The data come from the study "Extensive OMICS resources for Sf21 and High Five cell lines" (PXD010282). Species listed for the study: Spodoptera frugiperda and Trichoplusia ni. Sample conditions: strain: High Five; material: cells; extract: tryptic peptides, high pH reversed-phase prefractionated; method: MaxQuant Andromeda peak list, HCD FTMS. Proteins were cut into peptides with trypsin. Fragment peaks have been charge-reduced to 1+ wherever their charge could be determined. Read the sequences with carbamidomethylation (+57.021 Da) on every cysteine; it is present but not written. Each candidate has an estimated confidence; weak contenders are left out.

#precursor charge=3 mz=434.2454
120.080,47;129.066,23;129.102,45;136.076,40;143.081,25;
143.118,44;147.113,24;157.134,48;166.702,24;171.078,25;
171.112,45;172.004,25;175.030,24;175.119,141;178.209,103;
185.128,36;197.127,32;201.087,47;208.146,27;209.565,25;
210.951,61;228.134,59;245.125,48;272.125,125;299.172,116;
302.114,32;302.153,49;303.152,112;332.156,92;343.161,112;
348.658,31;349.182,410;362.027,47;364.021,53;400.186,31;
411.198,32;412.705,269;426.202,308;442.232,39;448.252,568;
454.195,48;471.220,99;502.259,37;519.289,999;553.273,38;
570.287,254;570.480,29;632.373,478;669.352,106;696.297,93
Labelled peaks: 175.12 is y_1, 349.18 is y_3, 448.25 is y_4, 519.29 is y_5, 632.37 is y_6, 228.13 is b_2, 299.17 is b_3, 570.29 is b_6, 669.35 is b_7, 245.13 is y_2-17, 332.16 is y_3-17, 502.26 is y_5-17, 143.08 is int. AA, 143.12 is int. AV-28, 157.13 is int. LA-28, 171.11 is int. AV, 185.13 is int. LA, 201.09 is int. AE, 272.13 is int. AAE, 343.16 is int. AAEA
Possible sequences:
1. VQAAEAVLAVSSR	0.99
Modifications: none
Chemical formula: C55H97N17O19
Precursor mass error: -0.2 ppm
Cleavages seen: 8 of 12
Order not shown by the fragments: V1-Q2, A4-A6